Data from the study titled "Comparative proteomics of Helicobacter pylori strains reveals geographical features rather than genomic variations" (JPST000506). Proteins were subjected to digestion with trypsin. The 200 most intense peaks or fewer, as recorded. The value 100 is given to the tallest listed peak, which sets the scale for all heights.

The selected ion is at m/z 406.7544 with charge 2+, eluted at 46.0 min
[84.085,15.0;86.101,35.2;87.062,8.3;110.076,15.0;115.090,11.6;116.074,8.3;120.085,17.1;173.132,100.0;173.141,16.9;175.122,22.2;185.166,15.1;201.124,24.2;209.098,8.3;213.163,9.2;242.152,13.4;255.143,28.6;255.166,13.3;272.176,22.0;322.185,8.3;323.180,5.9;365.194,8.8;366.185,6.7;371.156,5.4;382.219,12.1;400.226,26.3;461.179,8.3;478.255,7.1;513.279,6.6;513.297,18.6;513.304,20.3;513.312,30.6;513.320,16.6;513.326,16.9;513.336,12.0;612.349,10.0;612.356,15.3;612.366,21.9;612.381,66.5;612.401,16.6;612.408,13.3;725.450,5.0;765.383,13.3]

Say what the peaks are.
175.12 is y1 +R, 272.18 is y2 +P, 400.23 is y3 +Q, 513.31 is y4 +I, 612.38 is y5 +V, 201.12 is b2 +SL, 255.14 is y2-NH3, 382.22 is y3-H2O, 173.13 is a2, 242.15 is IQ internal

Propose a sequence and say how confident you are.
1) SLVIQPR [confident, 99%]

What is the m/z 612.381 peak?
The peak at m/z 612.381 is assigned to y5, which represents the last 5 residues (VIQPR), charge 1+.

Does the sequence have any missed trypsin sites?
No missed cleavages.

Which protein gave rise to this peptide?
Potassium transporter TrkA (EGM89_03225, A0AB74KL48, Helicobacter pylori), residues 198 to 204 (not unique: other genes encoding it, 39).